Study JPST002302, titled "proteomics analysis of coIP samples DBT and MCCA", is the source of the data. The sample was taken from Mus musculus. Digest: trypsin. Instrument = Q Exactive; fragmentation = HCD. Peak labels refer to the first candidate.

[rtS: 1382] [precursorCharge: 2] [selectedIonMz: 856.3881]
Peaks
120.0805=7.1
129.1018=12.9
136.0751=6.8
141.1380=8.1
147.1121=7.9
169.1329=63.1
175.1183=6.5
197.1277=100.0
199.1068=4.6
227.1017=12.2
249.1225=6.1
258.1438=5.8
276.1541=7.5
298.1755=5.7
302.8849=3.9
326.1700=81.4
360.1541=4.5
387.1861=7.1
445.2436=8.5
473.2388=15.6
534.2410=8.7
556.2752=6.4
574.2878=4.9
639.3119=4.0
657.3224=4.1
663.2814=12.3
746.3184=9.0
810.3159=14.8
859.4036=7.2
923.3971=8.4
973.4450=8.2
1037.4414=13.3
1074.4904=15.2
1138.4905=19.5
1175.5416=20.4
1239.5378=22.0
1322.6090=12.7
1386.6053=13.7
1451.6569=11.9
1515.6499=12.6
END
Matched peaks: {"120.0805": "imm F", "129.1018": "y1-18", "147.1121": "y1", "169.1329": "a2", "197.1277": "b2", "249.1225": "int. FT", "258.1438": "y2-18", "276.1541": "y2", "298.1755": "a3", "326.1700": "b3", "387.1861": "y3-18", "445.2436": "a4", "473.2388": "b4", "534.2410": "y4", "556.2752": "b5-18", "574.2878": "b5", "657.3224": "b6-18", "663.2814": "y5", "746.3184": "y6-64", "810.3159": "y6", "859.4036": "y7-64", "923.3971": "y7", "973.4450": "y8-64", "1037.4414": "y8", "1074.4904": "y9-64", "1138.4905": "y9", "1175.5416": "y10-64", "1239.5378": "y10", "1322.6090": "y11-64", "1386.6053": "y11", "1451.6569": "y12-64", "1515.6499": "y12"}
Potential peptides:
  [Delta:H(2)C(2)]-VAEFTTNLM[Oxidation]EEEEK (good, 85%)
  something unlisted (speculative, 15%)
Intensity explained: 92%
Protein match: Myosin-9 (Myh9, Q8VDD5)
Position in protein: 1001-1014
Neutral mass: 1710.762 Da